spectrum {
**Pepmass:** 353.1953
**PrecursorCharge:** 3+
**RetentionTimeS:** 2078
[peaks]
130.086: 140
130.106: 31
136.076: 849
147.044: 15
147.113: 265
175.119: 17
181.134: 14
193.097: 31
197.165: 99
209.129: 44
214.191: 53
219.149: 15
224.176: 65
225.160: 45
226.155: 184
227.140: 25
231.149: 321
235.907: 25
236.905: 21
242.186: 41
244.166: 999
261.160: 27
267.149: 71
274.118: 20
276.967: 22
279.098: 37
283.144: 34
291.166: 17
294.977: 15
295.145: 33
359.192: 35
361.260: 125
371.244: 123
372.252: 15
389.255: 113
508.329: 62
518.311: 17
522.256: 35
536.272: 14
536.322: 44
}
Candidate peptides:
#1 KIFFYDPK (0.99)
Modifications: none
Chemical formula: C54H76N10O12
Theoretical neutral mass: 1056.5644 Da
Precursor mass error: -0.3 ppm
Bond coverage: 6 of 7
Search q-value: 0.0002
Taxon: Equus caballus
Order not fixed by the main ion series: K1-I2
Annotation: y1-NH3 at 130.086 | Y immonium at 136.076 | y1 at 147.113 | a2 at 214.191 | b2-H2O at 224.176 | b2-NH3 at 225.160 | y2-H2O at 226.155 | y2-NH3 at 227.140 | b2 at 242.186 | y2 at 244.166 | int. IF at 261.160 | int. FF-CO at 267.149 | int. YD at 279.098 | int. FF at 295.145 | y3 at 359.192 | a3 at 361.260 | b3-H2O at 371.244 | b3 at 389.255 | a4 at 508.329 | b4-H2O at 518.311 | y4 at 522.256 | b4 at 536.322

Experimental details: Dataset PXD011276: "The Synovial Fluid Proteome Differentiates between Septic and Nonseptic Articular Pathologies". Material from Equus caballus was analysed. Sample details: material: synovial fluid; health: osteoarthritis; extract: ProteoMiner low-abundance protein enrichment, on-bead tryptic digest. Proteolytic enzyme: trypsin. Acquisition instrument: Q Exactive.